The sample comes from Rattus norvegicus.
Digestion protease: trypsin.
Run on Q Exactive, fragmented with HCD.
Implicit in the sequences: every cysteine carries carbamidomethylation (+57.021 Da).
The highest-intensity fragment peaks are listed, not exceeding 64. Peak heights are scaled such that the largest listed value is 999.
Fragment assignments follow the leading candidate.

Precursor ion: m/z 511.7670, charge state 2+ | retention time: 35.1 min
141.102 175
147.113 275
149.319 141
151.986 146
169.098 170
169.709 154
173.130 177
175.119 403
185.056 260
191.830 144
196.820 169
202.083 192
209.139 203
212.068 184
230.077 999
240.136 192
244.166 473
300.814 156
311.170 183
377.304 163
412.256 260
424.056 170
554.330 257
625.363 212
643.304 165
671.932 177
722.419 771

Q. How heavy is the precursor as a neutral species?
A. The neutral mass is 1021.519 Da, from (m/z − 1.00728) × 2.

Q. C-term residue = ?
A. Lysine, K.

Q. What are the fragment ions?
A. 147.113 y1; 244.166 y2; 412.256 y4; 554.330 y6; 625.363 y7; 722.419 y8; 230.077 b2; 212.068 b2-H2O; 202.083 a2; 141.102 int AP-CO; 169.098 int AP; 240.136 int APA; 311.170 int APAA

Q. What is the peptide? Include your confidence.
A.
* DNAPAAAPAPK, 99%

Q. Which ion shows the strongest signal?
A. m/z 230.077 is labelled b2, which refers to the first 2 residues (DN), charge 1+.

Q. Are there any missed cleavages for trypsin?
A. No missed cleavages.